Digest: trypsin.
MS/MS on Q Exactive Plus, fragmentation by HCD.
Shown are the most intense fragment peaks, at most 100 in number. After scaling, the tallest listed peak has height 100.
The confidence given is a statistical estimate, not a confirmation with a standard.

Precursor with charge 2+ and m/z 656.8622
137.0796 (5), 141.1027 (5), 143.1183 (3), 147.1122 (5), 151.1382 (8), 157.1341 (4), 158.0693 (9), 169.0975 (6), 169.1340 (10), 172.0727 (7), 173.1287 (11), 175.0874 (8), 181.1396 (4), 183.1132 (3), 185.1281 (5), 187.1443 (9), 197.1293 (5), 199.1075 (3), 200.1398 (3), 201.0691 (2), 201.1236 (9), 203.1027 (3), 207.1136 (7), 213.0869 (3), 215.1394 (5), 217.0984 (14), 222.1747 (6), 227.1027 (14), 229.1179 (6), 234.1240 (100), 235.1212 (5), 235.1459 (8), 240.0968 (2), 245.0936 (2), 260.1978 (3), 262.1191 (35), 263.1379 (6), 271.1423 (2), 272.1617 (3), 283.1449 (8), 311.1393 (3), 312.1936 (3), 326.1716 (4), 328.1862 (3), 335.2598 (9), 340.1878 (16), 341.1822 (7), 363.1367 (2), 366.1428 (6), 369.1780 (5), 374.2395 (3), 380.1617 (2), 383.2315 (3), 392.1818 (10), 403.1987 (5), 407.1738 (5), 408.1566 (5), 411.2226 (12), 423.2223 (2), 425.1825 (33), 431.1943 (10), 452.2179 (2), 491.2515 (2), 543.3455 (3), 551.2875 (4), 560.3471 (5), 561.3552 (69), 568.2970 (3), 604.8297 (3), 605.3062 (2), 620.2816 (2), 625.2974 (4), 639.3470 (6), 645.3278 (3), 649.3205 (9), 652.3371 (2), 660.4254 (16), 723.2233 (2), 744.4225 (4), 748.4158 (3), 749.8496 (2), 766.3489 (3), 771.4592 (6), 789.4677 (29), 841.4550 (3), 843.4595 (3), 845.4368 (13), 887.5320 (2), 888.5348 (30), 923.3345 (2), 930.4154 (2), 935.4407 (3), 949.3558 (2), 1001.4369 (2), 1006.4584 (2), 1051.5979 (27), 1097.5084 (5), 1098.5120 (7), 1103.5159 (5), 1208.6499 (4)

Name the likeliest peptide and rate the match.
NFYVEVPELAK(+4.03)
Confidence: firm

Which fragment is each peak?
y1 151.14, int(LA-CO) 157.13, int(VP-CO) 169.13, int(LA) 185.13, int(VP) 197.13, int(PE-CO) 199.11, int(VE-CO) 201.12, y2 222.17, int(PE) 227.10, int(VE) 229.12, a2 234.12, int(YV-CO) 235.15, b2-NH3 245.09, b2 262.12, int(YV) 263.14, int(FY-CO) 283.14, int(FY) 311.14, int(EVP) 326.17, int(VEV) 328.19, y3 335.26, int(PEL) 340.19, int(YVE) 392.18, b3-H2O 407.17, b3-NH3 408.16, int(PELA) 411.22, b3 425.18, int(YVEV) 491.25, y5-H2O 543.35, y5 561.36, y6 660.43, y7-H2O 771.46, y7 789.47, y8 888.53, y9 1051.60

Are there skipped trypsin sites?
It has none.

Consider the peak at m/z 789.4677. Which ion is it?
Ion y7 is the peak at m/z 789.4677: the last 7 residues (EVPELAK), charge 1+.

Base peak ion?
What appears at m/z 234.1240 is a2, namely the first 2 residues (NF), charge 1+, minus CO.